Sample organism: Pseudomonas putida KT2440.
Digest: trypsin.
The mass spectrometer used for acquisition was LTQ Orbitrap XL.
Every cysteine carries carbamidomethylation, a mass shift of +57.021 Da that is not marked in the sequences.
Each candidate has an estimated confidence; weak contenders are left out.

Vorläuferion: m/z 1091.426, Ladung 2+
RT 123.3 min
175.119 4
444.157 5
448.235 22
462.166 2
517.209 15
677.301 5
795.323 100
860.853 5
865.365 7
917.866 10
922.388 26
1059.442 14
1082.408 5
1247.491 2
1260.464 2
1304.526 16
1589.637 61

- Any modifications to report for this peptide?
  Negative.

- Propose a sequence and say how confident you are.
  SMEGGMPGMGGMHGGMGGDMAAR
How sure: 0.99

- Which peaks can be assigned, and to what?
  175.119 → y1
448.235 → y4
677.301 → y7
865.365 → y9
922.388 → y10
1059.442 → y11
1247.491 → y13
1304.526 → y14
1589.637 → y17
795.323 → y17^2
860.853 → y18^2
917.866 → y20^2
462.166 → b5
1260.464 → b13
444.157 → b5-H2O
1082.408 → prec-H2O^2

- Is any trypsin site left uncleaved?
  None present.